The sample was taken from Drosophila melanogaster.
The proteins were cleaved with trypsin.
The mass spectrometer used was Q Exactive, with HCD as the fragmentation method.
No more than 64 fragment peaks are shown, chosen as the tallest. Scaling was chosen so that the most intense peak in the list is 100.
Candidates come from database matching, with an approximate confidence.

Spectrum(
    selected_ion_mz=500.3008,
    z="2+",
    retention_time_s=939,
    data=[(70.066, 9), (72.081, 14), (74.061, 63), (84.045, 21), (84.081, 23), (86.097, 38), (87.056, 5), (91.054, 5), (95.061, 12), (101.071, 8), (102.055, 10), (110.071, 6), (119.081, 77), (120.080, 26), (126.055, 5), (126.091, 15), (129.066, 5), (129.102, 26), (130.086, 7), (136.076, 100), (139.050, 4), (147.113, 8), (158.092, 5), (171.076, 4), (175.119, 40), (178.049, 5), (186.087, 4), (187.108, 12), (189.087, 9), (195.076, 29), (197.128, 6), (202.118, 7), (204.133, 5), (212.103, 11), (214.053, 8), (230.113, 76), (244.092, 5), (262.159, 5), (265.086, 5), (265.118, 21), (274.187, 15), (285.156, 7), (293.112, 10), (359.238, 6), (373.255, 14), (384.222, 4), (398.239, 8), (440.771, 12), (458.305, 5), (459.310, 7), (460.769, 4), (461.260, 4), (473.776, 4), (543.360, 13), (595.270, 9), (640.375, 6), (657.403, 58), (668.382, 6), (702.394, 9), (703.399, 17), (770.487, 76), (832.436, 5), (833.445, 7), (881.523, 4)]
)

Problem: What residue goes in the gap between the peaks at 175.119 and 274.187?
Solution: The separation is 99.068, consistent with valine (V) at residue mass 99.068.

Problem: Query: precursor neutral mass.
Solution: Using (m/z − 1.00728) × 2, the mass is 998.587 Da.

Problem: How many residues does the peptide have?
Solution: It has 8 residues.

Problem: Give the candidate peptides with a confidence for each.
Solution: TQINK[Acetyl]VVR - probable, 90%

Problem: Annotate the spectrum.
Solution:
y6	770.487
b2	230.113
a1	74.061
y5	657.403
y1	175.119
immonium L/I	86.097
immonium Q-NH3	84.045
y2	274.187
immonium K(ac)-NH3	126.091
y3	373.255
immonium V	72.081
y4	543.360
b2-H2O	212.103
immonium Q	101.071
internal INK[Acetyl]	398.239
internal NK[Acetyl]	285.156
a2	202.118
y5-NH3	640.375
immonium N	87.056
y1-NH3	158.092
internal NK[Acetyl]V	384.222
y7-NH3	881.523